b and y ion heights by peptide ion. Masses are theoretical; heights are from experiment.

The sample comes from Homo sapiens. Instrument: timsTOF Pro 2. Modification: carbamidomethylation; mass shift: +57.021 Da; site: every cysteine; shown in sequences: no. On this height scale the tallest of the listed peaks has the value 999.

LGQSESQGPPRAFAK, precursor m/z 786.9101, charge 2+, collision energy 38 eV
m/z: 786.462 Int.: 876 <y7>
m/z: 843.484 Int.: 337 <y8>
m/z: 971.542 Int.: 999 <y9>
m/z: 1058.574 Int.: 988 <y10>
m/z: 1137.565 Int.: 135 <b11>
m/z: 1187.617 Int.: 775 <y11>
m/z: 1208.602 Int.: 449 <b12>
m/z: 1355.670 Int.: 842 <b13>

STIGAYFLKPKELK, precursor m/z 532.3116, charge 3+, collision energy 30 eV
m/z: 260.197 Int.: 603 <y2>
m/z: 371.745 Int.: 252 <y6++>
m/z: 389.239 Int.: 333 <y3>
m/z: 430.230 Int.: 222 <b5>
m/z: 501.821 Int.: 279 <y8++>
m/z: 517.334 Int.: 240 <y4>
m/z: 583.353 Int.: 387 <y9++>
m/z: 593.293 Int.: 435 <b6>
m/z: 614.387 Int.: 366 <y5>
m/z: 618.871 Int.: 408 <y10++>
m/z: 647.382 Int.: 738 <y11++>
m/z: 703.924 Int.: 999 <y12++>
m/z: 742.482 Int.: 204 <y6>
m/z: 754.448 Int.: 336 <y13++>
m/z: 855.566 Int.: 528 <y7>
m/z: 1002.635 Int.: 447 <y8>
m/z: 1078.593 Int.: 273 <b10>
m/z: 1165.698 Int.: 123 <y9>
m/z: 1236.735 Int.: 189 <y10>
m/z: 1293.757 Int.: 213 <y11>

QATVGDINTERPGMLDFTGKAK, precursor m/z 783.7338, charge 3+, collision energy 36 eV
m/z: 301.151 Int.: 466 <b3>
m/z: 400.219 Int.: 260 <b4>
m/z: 403.266 Int.: 300 <y4>
m/z: 504.314 Int.: 178 <y5>
m/z: 582.808 Int.: 343 <y11++>
m/z: 593.297 Int.: 337 <b11++>
m/z: 651.382 Int.: 178 <y6>
m/z: 660.858 Int.: 374 <y12++>
m/z: 670.334 Int.: 328 <b13++>
m/z: 685.352 Int.: 184 <b7>
m/z: 766.409 Int.: 211 <y7>
m/z: 775.903 Int.: 310 <y14++>
m/z: 832.925 Int.: 221 <y15++>
m/z: 849.909 Int.: 270 <b16++>
m/z: 879.493 Int.: 362 <y8>
m/z: 889.467 Int.: 196 <y16++>
m/z: 946.980 Int.: 395 <y17++>
m/z: 975.491 Int.: 999 <y18++>
m/z: 1002.478 Int.: 270 <b19++>
m/z: 1025.025 Int.: 398 <y19++>
m/z: 1067.555 Int.: 316 <y10>
m/z: 1075.549 Int.: 395 <y20++>
m/z: 1111.068 Int.: 355 <y21++>
m/z: 1164.608 Int.: 208 <y11>

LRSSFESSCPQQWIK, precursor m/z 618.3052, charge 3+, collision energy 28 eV
m/z: 400.227 Int.: 886 <y6++>
m/z: 444.257 Int.: 495 <b4>
m/z: 447.719 Int.: 938 <b8++>
m/z: 591.325 Int.: 834 <b5>
m/z: 640.290 Int.: 999 <b11++>
m/z: 705.330 Int.: 834 <y11++>
m/z: 720.367 Int.: 895 <b6>
m/z: 797.359 Int.: 782 <b13++>
m/z: 799.446 Int.: 608 <y6>
m/z: 959.477 Int.: 391 <y7>
m/z: 1054.462 Int.: 721 <b9>

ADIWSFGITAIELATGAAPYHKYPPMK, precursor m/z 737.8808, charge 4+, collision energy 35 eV
m/z: 375.206 Int.: 482 <y3>
m/z: 472.259 Int.: 370 <y4>
m/z: 486.235 Int.: 378 <b4>
m/z: 532.273 Int.: 577 <y8++>
m/z: 573.267 Int.: 366 <b5>
m/z: 580.800 Int.: 394 <y9++>
m/z: 616.318 Int.: 569 <y10++>
m/z: 635.322 Int.: 243 <y5>
m/z: 651.837 Int.: 382 <y11++>
m/z: 680.348 Int.: 470 <y12++>
m/z: 720.335 Int.: 314 <b6>
m/z: 730.871 Int.: 999 <y13++>
m/z: 766.390 Int.: 697 <y14++>
m/z: 777.357 Int.: 279 <b7>
m/z: 822.932 Int.: 410 <y15++>
m/z: 887.453 Int.: 446 <y16++>
m/z: 890.441 Int.: 259 <b8>
m/z: 900.476 Int.: 382 <y7>
m/z: 943.995 Int.: 406 <y17++>
m/z: 979.514 Int.: 494 <y18++>
m/z: 991.488 Int.: 318 <b9>
m/z: 1030.038 Int.: 434 <y19++>
m/z: 1062.526 Int.: 263 <b10>
m/z: 1063.539 Int.: 247 <y8>
m/z: 1086.580 Int.: 183 <y20++>
m/z: 1115.090 Int.: 223 <y21++>
m/z: 1160.592 Int.: 203 <y9>
m/z: 1175.609 Int.: 207 <b11>
m/z: 1188.625 Int.: 418 <y22++>
m/z: 1231.629 Int.: 299 <y10>
m/z: 1232.141 Int.: 307 <y23++>
m/z: 1304.652 Int.: 426 <b12>
m/z: 1417.736 Int.: 171 <b13>

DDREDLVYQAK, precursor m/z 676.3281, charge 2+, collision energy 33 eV
m/z: 509.272 Int.: 768 <y4>
m/z: 608.340 Int.: 395 <y5>
m/z: 631.232 Int.: 790 <b5>
m/z: 721.424 Int.: 500 <y6>
m/z: 744.316 Int.: 373 <b6>
m/z: 843.384 Int.: 999 <b7>
m/z: 1006.448 Int.: 224 <b8>
m/z: 1134.506 Int.: 149 <b9>
m/z: 1205.543 Int.: 731 <b10>

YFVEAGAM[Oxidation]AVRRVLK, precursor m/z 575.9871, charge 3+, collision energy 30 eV
m/z: 311.139 Int.: 491 <b2>
m/z: 385.772 Int.: 310 <y6++>
m/z: 410.207 Int.: 231 <b3>
m/z: 530.326 Int.: 236 <y9++>
m/z: 539.250 Int.: 195 <b4>
m/z: 558.837 Int.: 555 <y10++>
m/z: 594.356 Int.: 473 <y11++>
m/z: 658.877 Int.: 385 <y12++>
m/z: 667.309 Int.: 215 <b6>
m/z: 708.411 Int.: 999 <y13++>
m/z: 781.945 Int.: 206 <y14++>

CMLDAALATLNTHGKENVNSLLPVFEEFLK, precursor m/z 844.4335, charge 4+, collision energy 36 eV
m/z: 260.197 Int.: 437 <y2>
m/z: 292.078 Int.: 635 <b2>
m/z: 405.162 Int.: 834 <b3>
m/z: 407.265 Int.: 827 <y3>
m/z: 504.774 Int.: 794 <y8++>
m/z: 520.189 Int.: 999 <b4>
m/z: 536.308 Int.: 370 <y4>
m/z: 561.316 Int.: 635 <y9++>
m/z: 591.227 Int.: 357 <b5>
m/z: 662.264 Int.: 642 <b6>
m/z: 665.350 Int.: 476 <y5>
m/z: 775.348 Int.: 384 <b7>
m/z: 812.419 Int.: 443 <y6>
m/z: 889.472 Int.: 688 <y15++>
m/z: 947.432 Int.: 60 <b9>
m/z: 1008.540 Int.: 900 <y8>
m/z: 1050.560 Int.: 939 <y18++>
m/z: 1121.624 Int.: 404 <y9>
m/z: 1127.551 Int.: 628 <b21++>
m/z: 1158.105 Int.: 800 <y20++>
m/z: 1234.708 Int.: 536 <y10>
m/z: 1321.740 Int.: 463 <y11>
m/z: 1392.750 Int.: 536 <y25++>

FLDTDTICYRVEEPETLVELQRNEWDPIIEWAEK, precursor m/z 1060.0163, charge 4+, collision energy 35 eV
m/z: 261.160 Int.: 625 <b2>
m/z: 477.234 Int.: 697 <b4>
m/z: 550.785 Int.: 884 <y9++>
m/z: 757.353 Int.: 905 <b12++>
m/z: 907.447 Int.: 999 <y14++>
m/z: 985.535 Int.: 309 <y8>
m/z: 1028.510 Int.: 676 <y16++>
m/z: 1185.110 Int.: 546 <y19++>
m/z: 1249.632 Int.: 654 <y20++>
m/z: 1626.761 Int.: 546 <b26++>

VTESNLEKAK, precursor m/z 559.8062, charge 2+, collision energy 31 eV
m/z: 346.245 Int.: 709 <y3>
m/z: 475.287 Int.: 775 <y4>
m/z: 588.372 Int.: 521 <y5>
m/z: 702.414 Int.: 905 <y6>
m/z: 789.446 Int.: 760 <y7>
m/z: 901.463 Int.: 905 <b8>
m/z: 918.489 Int.: 999 <y8>
m/z: 972.500 Int.: 702 <b9>
m/z: 1019.537 Int.: 558 <y9>